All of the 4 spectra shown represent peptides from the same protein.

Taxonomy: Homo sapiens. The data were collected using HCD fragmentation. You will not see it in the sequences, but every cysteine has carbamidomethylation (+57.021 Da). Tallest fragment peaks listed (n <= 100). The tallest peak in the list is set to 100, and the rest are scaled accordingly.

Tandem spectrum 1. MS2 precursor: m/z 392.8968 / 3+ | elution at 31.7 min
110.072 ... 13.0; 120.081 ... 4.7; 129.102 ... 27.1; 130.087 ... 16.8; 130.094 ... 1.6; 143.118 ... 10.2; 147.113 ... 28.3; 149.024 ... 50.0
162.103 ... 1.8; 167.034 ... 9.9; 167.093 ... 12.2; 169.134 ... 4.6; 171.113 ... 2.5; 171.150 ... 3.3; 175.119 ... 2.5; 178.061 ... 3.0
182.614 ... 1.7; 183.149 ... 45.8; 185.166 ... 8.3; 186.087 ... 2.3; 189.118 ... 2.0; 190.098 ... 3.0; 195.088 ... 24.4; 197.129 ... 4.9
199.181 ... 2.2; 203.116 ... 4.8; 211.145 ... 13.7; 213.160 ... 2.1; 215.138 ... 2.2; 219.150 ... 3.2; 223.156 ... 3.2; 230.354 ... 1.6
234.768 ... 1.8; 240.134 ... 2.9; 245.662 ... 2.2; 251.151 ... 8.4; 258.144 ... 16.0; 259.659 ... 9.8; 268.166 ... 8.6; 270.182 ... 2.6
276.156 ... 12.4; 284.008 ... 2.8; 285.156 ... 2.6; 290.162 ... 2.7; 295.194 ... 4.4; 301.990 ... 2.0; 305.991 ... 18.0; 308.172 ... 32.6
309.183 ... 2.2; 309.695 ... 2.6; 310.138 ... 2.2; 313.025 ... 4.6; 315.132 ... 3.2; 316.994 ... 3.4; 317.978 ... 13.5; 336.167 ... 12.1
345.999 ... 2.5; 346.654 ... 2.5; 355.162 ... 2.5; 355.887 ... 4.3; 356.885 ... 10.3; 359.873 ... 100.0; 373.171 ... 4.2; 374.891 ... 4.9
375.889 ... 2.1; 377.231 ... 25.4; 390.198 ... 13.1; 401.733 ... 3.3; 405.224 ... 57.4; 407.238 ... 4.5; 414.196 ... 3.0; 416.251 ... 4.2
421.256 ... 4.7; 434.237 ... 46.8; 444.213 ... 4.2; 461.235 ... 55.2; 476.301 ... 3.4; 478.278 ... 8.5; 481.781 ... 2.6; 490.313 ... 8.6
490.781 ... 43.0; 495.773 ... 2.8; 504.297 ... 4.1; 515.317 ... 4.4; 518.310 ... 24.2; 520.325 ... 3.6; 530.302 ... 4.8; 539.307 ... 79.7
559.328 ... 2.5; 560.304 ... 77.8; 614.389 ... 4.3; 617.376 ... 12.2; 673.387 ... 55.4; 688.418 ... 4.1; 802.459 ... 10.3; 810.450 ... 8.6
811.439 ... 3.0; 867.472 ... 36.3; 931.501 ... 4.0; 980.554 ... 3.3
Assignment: VPLGHIVANEK
Confidence: very high
Other contenders: none in contention
Peaks accounted for:
ion	m/z
imm(H)	110.07
y_1-18	129.10
y_1-17	130.09
int. LG-28	143.12
y_1	147.11
int. GH-28	167.09
a_2	169.13
int. LG	171.11
int. PL-28	183.15
int. IV-28	185.17
int. AN	186.09
int. GH	195.09
b_2	197.13
int. PL	211.15
int. IV	213.16
int. HI-28	223.16
int. HI	251.15
y_2-18	258.14
int. PLG	268.17
y_2	276.16
int. VAN	285.16
int. LGH	308.17
int. ANE	315.13
y_10^3+	359.87
y_3-17	373.17
y_3	390.20
int. PLGH	405.22
int. GHIV	407.24
int. VANE	414.20
int. LGHI	421.26
y_8^2+	434.24
y_4-17	444.21
y_4	461.24
a_5	476.30
y_9-18^2+	481.78
y_9^2+	490.78
b_5	504.30
int. PLGHI	518.31
y_10-18^2+	530.30
y_10^2+	539.31
y_5	560.30
b_6	617.38
y_6	673.39
y_7	810.45
y_8	867.47
y_9	980.55

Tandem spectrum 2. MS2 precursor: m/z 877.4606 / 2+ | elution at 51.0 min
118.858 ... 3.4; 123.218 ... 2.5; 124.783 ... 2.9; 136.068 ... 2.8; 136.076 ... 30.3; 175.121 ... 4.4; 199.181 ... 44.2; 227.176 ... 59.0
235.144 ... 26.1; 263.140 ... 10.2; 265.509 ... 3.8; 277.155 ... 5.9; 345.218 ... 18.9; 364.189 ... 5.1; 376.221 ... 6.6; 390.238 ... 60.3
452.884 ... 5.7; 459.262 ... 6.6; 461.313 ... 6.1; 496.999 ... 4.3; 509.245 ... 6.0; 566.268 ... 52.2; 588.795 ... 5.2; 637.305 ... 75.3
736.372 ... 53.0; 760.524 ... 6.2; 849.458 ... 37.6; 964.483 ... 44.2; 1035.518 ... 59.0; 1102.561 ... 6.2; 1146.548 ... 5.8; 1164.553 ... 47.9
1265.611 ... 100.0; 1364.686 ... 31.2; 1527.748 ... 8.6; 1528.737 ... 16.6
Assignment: ILYVTEADLVAGNGYR
Confidence: very high
Other contenders: none in contention
Peaks accounted for:
ion	m/z
imm(Y)	136.08
y_1	175.12
a_2	199.18
b_2	227.18
int. YV-28	235.14
int. YV	263.14
int. LY	277.16
int. YVT	364.19
int. LYV	376.22
b_3	390.24
y_4	509.25
y_5	566.27
y_6	637.31
y_7	736.37
y_8	849.46
y_9	964.48
y_10	1035.52
y_11-18	1146.55
y_11	1164.55
y_12	1265.61
y_13	1364.69
y_14	1527.75

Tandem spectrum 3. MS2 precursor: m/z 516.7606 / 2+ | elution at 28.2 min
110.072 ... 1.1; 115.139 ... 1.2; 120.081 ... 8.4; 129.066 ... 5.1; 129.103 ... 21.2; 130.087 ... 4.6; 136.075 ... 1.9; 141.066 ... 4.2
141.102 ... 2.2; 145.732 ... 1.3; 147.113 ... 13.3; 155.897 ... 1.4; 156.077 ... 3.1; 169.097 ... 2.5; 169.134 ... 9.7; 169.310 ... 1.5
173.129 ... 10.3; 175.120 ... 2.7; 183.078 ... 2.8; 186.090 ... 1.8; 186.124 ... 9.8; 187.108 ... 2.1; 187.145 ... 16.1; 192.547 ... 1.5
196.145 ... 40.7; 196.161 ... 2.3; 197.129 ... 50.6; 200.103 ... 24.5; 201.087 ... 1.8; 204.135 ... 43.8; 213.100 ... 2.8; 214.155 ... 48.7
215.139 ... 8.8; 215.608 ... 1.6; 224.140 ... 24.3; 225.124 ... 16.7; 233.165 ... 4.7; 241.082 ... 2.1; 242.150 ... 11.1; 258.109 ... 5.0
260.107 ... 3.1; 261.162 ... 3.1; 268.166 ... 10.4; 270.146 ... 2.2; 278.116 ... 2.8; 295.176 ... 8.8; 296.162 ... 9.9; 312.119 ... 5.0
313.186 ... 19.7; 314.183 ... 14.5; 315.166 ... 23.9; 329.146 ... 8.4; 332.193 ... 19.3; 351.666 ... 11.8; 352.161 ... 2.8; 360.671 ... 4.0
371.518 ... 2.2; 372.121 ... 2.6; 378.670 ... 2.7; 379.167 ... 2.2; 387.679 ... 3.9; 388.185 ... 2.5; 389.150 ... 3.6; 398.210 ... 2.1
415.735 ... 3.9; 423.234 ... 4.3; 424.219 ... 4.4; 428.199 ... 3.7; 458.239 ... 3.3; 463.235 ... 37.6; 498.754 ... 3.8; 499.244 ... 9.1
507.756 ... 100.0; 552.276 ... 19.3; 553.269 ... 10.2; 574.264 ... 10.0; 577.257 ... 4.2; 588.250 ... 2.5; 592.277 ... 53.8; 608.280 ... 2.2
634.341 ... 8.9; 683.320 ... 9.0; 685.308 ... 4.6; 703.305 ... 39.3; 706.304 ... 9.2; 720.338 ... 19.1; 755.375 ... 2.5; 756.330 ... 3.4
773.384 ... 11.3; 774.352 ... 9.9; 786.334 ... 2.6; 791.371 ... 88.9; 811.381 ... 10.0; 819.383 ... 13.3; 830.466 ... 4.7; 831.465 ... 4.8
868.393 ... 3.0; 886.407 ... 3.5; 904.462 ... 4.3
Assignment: QLAQEMQGK
Confidence: very high
Other contenders: none in contention
Peaks accounted for:
ion	m/z
y_1-18	129.10
y_1-17	130.09
y_1	147.11
y_2-18	186.12
y_2-17	187.11
int. AQ	200.10
y_2	204.14
a_2	214.16
b_2-18	224.14
b_2-17	225.12
b_2	242.15
int. QE	258.11
int. MQ	260.11
b_3-18	295.18
b_3-17	296.16
b_3	313.19
y_3-18	314.18
y_3-17	315.17
int. AQE	329.15
y_3	332.19
y_6-18^2+	351.67
y_6-17^2+	352.16
y_6^2+	360.67
y_7-17^2+	387.68
int. QEM	389.15
b_4-18	423.23
b_4-17	424.22
y_4	463.24
parent-18^2+	507.76
b_5-18	552.28
b_5-17	553.27
y_5-18	574.26
y_5	592.28
b_6-18	683.32
y_6-17	703.31
y_6	720.34
y_7-17	774.35
y_7	791.37
b_7-18	811.38
b_8-18	868.39
b_8	886.41
y_8	904.46

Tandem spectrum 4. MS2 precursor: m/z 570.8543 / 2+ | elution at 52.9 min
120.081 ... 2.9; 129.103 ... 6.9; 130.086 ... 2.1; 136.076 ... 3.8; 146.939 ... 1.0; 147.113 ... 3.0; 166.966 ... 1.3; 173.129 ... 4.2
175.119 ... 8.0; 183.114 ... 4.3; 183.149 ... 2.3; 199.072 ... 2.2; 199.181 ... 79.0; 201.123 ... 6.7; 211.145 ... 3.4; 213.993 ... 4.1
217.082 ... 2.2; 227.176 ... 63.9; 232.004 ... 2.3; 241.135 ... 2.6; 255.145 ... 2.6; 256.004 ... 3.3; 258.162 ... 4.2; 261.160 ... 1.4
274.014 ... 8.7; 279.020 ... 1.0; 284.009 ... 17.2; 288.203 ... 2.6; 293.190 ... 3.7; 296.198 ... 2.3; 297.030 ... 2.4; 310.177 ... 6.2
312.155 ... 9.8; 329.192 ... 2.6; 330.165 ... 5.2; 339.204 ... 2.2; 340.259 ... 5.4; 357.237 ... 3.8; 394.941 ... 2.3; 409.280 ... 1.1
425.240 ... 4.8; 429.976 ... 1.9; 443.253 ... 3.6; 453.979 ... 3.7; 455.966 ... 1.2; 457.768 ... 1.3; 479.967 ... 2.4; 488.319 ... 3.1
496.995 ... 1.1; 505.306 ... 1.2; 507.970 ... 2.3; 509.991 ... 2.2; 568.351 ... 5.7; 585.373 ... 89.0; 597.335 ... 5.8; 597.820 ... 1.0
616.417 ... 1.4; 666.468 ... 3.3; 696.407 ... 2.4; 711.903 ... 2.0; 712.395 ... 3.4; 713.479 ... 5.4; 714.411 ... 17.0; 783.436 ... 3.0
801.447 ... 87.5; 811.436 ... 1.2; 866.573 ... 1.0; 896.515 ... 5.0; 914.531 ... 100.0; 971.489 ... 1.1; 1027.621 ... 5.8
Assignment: LLLSEPSLLR
Confidence: very high
Other contenders: none in contention
Peaks accounted for:
ion	m/z
int. LS-28	173.13
y_1	175.12
int. LS-18	183.11
int. SE-18	199.07
a_2	199.18
int. LS	201.12
int. SE	217.08
b_2	227.18
y_2	288.20
y_5^2+	293.19
int. LSE-18	312.16
int. LSE	330.17
b_3	340.26
b_4-18	409.28
int. LLSE	443.25
y_8^2+	457.77
y_4	488.32
y_9-18^2+	505.31
y_5-17	568.35
y_5	585.37
y_6-18	696.41
y_6	714.41
y_7-18	783.44
y_7	801.45
y_8-18	896.52
y_8	914.53
y_9	1027.62

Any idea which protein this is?
Fanconi anemia core complex-associated protein 24 (FAAP24, Q9BTP7).

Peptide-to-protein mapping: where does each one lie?
VPLGHIVANEK (14-24), QLAQEMQGK (29-37), ILYVTEADLVAGNGYR (58-73), LLLSEPSLLR (152-161).

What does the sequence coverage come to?
Coverage = 46/215 residues = 21%.